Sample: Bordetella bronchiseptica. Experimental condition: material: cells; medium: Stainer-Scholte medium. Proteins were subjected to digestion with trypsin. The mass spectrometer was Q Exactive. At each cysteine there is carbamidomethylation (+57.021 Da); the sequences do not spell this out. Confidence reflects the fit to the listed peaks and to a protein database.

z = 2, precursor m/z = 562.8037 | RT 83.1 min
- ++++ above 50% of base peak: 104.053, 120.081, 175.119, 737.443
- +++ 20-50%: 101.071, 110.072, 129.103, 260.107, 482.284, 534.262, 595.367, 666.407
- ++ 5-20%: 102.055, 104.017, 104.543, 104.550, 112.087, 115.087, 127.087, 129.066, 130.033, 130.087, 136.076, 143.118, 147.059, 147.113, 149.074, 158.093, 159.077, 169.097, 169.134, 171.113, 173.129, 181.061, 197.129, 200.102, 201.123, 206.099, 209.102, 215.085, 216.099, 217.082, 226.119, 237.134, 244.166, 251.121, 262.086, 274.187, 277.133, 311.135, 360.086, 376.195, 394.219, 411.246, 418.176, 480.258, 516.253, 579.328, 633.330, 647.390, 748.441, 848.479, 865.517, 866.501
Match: GAMQAALAHVR (almost certain)
Modified residues: none
Formula: C47H81N17O13S
Monoisotopic mass: 1123.5920 Da
Share of listed intensity explained: 48%
Backbone bonds with an ion: 9 of 10
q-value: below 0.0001
Protein: Aminopeptidase N (pepN, A0ABR4REB6)
Protein positions: 871-881
Organism: Bordetella bronchiseptica
Neutral mass: 1123.593 Da
Residues the ladder does not order: G1-A2
Identified fragments: 175.12: y1, 274.19: y2, 411.25: y3, 482.28: y4, 595.37: y5, 666.41: y6, 737.44: y7, 129.07: b2, 260.11: b3, 158.09: y1-NH3, 394.22: y3-NH3, 848.48: y8-NH3, 101.07: a2, 200.10: internal QA, 209.10: internal AH, 237.13: internal HV, 104.05: imm(M), 110.07: imm(H), 112.09: imm(R-NH3)